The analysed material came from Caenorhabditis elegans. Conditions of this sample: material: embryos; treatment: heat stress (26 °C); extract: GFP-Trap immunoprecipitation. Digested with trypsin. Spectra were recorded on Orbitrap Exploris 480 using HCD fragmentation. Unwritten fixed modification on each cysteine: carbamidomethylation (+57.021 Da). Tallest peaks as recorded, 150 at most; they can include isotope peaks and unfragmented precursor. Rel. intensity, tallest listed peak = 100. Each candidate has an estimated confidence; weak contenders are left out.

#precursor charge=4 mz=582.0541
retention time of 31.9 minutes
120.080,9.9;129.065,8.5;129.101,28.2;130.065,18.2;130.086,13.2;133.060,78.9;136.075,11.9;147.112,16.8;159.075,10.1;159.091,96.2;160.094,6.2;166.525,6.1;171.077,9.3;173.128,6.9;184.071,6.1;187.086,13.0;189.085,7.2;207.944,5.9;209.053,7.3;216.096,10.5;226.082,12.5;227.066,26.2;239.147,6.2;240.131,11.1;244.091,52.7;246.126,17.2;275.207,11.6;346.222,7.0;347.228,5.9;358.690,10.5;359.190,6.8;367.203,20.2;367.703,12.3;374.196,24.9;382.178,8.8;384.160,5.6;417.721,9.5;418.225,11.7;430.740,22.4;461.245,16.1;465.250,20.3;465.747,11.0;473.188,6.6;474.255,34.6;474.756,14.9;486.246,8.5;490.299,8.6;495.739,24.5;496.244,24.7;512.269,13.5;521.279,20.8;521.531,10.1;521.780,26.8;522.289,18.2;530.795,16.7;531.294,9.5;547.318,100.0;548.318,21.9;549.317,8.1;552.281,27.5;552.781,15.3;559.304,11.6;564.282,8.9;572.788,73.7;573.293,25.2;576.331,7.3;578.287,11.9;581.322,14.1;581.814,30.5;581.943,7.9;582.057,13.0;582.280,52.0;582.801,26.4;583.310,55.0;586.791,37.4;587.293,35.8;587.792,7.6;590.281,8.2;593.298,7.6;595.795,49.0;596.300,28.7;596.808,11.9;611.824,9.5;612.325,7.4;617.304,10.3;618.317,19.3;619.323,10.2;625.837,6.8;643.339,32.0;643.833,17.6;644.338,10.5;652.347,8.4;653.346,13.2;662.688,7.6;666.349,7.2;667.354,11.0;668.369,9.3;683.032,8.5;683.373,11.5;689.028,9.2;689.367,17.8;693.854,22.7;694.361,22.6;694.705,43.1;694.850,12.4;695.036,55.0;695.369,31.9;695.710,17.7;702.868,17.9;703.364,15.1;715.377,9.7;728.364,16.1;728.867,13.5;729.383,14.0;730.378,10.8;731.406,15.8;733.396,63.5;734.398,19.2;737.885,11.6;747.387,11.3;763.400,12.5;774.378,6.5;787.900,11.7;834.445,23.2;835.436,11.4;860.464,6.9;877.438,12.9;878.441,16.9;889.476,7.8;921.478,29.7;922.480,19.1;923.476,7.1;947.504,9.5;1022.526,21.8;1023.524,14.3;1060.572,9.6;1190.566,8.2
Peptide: DQPHREVQLSLTSTWGSQKK, probability 99%
Theoretical neutral mass: 2324.1873 Da
Precursor error: -0.0 ppm
Share of listed intensity explained: 53%
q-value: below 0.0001
Observed mass: 2324.187 Da
Fragment assignments:
| m/z | ion |
|---|---|
| 547.318 | y5 |
| 159.091 | imm(W) |
| 733.396 | y6 |
| 695.036 | y18+++ isotope |
| 244.091 | b2 |
| 595.795 | b10++ |
| 694.705 | y18+++ |
| 586.791 | b10-H2O++ |
| 587.293 | b10-H2O++ isotope |
| 643.339 | b11-H2O++ |
| 695.369 | y18+++ 2nd isotope |
| 921.478 | y8 |
| 596.300 | b10++ isotope |
| 129.101 | y1-H2O |
| 552.281 | b9++ |
| 227.066 | b2-NH3 |
| 496.244 | b8++ isotope |
| 495.739 | b8++ |
| 834.445 | y7 |
| 693.854 | b12-H2O++ |
| 694.361 | b12-H2O++ isotope |
| 548.318 | y5 isotope |
| 1022.526 | y9 |
| 521.279 | y18++++ |
| 367.203 | y6++ |
| 734.398 | y6 isotope |
| 922.480 | y8 isotope |
| 702.868 | b12++ |
| 147.112 | y1 |
| 461.245 | y8++ |
| 552.781 | b9++ isotope |
| 703.364 | b12++ isotope |
| 1023.524 | y9 isotope |
| 130.086 | y1-NH3 |
| 582.057 | parent++++ |
| 226.082 | b2-H2O |
| 367.703 | y6++ isotope |
| 787.900 | b14-H2O++ |
| 275.207 | y2 |
| 559.304 | y10-H2O++ |
| 747.387 | internal-PHREVQ |
| 358.690 | y6-NH3++ |
| 216.096 | a2 |
| 521.531 | y18++++ isotope |
| 715.377 | y6-H2O |
| 611.824 | y11++ |
| 417.721 | y7++ |
| 171.077 | internal-TS-H2O |
| 668.369 | y12++ |
| 382.178 | b6++ |
| 490.299 | y4 |
| 652.347 | b11++ |
| 549.317 | y5 2nd isotope |
| 587.792 | b10-H2O++ 2nd isotope |
| 612.325 | y11++ isotope |
| 189.085 | internal-TS |
| 923.476 | y8 2nd isotope |
| 359.190 | y6-NH3++ isotope |
| 160.094 | imm(W) isotope |